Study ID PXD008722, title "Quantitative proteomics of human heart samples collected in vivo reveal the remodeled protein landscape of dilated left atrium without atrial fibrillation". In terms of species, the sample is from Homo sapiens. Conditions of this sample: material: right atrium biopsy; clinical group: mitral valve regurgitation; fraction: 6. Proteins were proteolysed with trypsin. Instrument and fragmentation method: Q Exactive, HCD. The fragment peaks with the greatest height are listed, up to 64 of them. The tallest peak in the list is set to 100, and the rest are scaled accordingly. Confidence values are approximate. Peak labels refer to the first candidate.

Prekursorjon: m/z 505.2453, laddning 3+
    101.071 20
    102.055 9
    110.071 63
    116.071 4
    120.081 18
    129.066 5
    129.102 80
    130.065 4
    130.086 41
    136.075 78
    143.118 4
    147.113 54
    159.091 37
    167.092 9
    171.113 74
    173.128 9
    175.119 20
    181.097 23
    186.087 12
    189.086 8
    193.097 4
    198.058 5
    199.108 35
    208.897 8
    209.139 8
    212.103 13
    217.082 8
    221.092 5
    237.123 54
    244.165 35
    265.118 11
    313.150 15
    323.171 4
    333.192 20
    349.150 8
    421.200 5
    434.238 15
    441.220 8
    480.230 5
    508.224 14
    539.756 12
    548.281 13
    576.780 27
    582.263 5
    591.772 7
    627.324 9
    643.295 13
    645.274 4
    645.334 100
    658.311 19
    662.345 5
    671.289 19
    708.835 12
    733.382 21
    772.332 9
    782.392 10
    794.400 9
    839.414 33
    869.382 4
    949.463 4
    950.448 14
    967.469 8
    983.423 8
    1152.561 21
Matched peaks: 101.071 [Q immonium] | 110.071 [H immonium] | 129.102 [y1-H2O] | 130.086 [y1-NH3] | 136.075 [Y immonium] | 147.113 [y1] | 159.091 [W immonium] | 171.113 [a2] | 181.097 [b2-H2O] | 186.087 [internal-GQ] | 193.097 [internal-YG-CO] | 199.108 [b2] | 212.103 [internal-PN] | 221.092 [internal-YG] | 237.123 [internal-TY-CO] | 265.118 [internal-TY] | 313.150 [internal-PNT] | 323.171 [y5++] | 333.192 [y2] | 349.150 [internal-YGQ] | 434.238 [y3] | 539.756 [y9-NH3++] | 548.281 [y4] | 576.780 [y10++] | 582.263 [b11-H2O++] | 627.324 [y5-H2O] | 645.334 [y5] | 658.311 [y11++] | 708.835 [y12++] | 782.392 [y6] | 839.414 [y7] | 869.382 [b8] | 949.463 [y8-H2O] | 950.448 [y8-NH3] | 967.469 [y8] | 1152.561 [y10]
Matches: {"PTYGQQGHPNTWK": "high, 99%"}
Molecular formula: C68H96N20O20
Calculated monoisotopic mass: 1512.7110 Da
Mass error: +2.0 ppm
Backbone bonds with an ion: 11 of 12
Protein's organism: Homo sapiens